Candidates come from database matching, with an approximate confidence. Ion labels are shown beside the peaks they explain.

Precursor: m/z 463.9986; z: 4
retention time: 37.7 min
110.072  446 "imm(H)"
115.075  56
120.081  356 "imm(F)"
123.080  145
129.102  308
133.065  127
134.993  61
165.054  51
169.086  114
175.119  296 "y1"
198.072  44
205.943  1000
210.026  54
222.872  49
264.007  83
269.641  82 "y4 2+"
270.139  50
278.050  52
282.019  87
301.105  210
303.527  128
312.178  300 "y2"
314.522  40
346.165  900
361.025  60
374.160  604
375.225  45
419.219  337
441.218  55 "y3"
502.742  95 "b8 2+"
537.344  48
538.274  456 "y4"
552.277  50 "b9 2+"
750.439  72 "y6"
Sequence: KEFSIFDHVLVPEHR
Match confidence: 90%
Mods: none | Intensity explained: 32% | Bond coverage: 6 of 14 | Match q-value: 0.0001 | Protein's organism: Pyrococcus furiosus | Measured neutral mass: 1851.965 Da

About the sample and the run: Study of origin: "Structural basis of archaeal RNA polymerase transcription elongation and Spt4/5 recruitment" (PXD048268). The sample was taken from Pyrococcus furiosus. Structure-function study of archaeal RNA polymerase and Spt4/5 in Pyrococcus furiosus. Affinity purification-mass spectrometry compared His-tagged RNA polymerase (rpoD-tagged strain) pulldowns with a His-tag-only control strain to identify interacting proteins, four replicates each. Conditions of this sample: material: His-tag affinity eluate from cell lysate; genotype: His-tagged rpoD (RNA polymerase subunit D); treatment: pulldown bait: His-tagged RNA polymerase; time: 12 hours growth; medium: half-strength SME with yeast extract, peptone, pyruvate; setting: 95 °C, anaerobic. Cleaved with trypsin. Instrument for these spectra: Q Exactive HF.